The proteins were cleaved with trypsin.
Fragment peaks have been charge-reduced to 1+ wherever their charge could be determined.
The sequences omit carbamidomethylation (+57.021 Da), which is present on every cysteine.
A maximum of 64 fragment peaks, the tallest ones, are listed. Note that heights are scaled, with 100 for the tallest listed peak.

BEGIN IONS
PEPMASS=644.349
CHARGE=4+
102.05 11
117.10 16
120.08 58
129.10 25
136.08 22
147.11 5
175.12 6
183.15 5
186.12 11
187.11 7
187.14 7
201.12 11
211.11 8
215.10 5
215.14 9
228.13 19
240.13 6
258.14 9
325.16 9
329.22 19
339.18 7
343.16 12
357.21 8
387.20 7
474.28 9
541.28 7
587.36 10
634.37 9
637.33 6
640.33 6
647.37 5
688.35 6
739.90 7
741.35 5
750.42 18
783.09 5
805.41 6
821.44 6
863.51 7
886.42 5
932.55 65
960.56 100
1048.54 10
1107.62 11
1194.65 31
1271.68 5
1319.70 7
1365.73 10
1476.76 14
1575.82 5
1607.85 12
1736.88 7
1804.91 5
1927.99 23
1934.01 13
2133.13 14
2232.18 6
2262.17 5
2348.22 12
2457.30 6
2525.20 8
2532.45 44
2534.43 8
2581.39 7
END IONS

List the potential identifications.
VQDVVTKYSNFVSFPLYLNGKR (very high)

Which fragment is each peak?
y1: 175.12
y4: 474.28
y5: 587.36
y6: 750.42
y7: 863.51
y8: 960.56
y9: 1107.62
y10: 1194.65
y11++: 647.37
y14++: 821.44
y15: 1804.91
y18: 2133.13
y19: 2232.18
y20+++: 783.09
b2: 228.13
b3: 343.16
y21-H2O: 2457.30
b2-NH3: 211.11
int(GK): 186.12
int(VS): 187.11
int(VT): 201.12
int(DV): 215.10
int(VTK): 329.22
imm(F): 120.08
imm(Y): 136.08

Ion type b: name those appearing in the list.
b2 and b3.

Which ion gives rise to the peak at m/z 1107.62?
The peak at m/z 1107.62 is y9: the last 9 residues (FPLYLNGKR), charge 1+.

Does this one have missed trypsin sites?
2, C-terminal to K7 and K21.